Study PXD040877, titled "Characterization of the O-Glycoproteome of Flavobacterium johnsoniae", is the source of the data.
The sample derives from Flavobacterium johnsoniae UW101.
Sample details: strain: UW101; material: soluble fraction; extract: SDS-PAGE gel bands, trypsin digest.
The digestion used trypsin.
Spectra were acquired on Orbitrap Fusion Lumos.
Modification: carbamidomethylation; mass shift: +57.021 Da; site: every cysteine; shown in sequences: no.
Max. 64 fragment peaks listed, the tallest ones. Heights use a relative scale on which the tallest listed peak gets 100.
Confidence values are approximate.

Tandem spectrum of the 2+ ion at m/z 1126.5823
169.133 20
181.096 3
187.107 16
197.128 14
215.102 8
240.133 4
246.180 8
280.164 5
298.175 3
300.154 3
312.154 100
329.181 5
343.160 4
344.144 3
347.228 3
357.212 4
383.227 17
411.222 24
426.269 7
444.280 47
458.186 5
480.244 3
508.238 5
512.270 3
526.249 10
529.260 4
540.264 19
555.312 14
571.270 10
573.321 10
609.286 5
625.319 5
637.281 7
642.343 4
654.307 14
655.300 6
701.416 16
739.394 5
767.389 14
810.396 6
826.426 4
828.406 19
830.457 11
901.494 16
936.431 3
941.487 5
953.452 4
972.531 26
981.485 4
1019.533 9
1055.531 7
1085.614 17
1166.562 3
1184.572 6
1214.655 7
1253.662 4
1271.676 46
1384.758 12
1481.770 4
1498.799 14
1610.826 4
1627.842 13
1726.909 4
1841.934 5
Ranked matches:
1. DVPVDVENLGEIAAEKEPTVK | 99%
Modifications: none
Theoretical neutral mass: 2251.1584 Da
Share of listed intensity explained: 82%
Measured neutral mass: 2251.150 Da
Residues the ladder does not order: D1-V2, V20-K21
Peak annotations: 169.133 [int VP-CO] | 187.107 [a2] | 197.128 [int VP] | 215.102 [b2] | 246.180 [y2] | 280.164 [int PTV-H2O] | 298.175 [int PTV] | 300.154 [int LGE] | 312.154 [b3] | 329.181 [int AEK] | 343.160 [int VEN] | 344.144 [int DVE] | 347.228 [y3] | 383.227 [a4] | 411.222 [b4] | 426.269 [y4-H2O] | 444.280 [y4] | 458.186 [int DVEN] | 508.238 [b5-H2O] | 526.249 [b5] | 540.264 [int PVDVE] | 555.312 [y5-H2O] | 573.321 [y5] | 625.319 [b6] | 654.307 [int PVDVEN] | 701.416 [y6] | 830.457 [y7] | 901.494 [y8] | 972.531 [y9] | 981.485 [b9] | 1019.533 [y19²⁺] | 1085.614 [y10] | 1214.655 [y11] | 1253.662 [y12-H2O] | 1271.676 [y12] | 1384.758 [y13] | 1481.770 [y14-NH3] | 1498.799 [y14] | 1610.826 [y15-NH3] | 1627.842 [y15] | 1726.909 [y16] | 1841.934 [y17]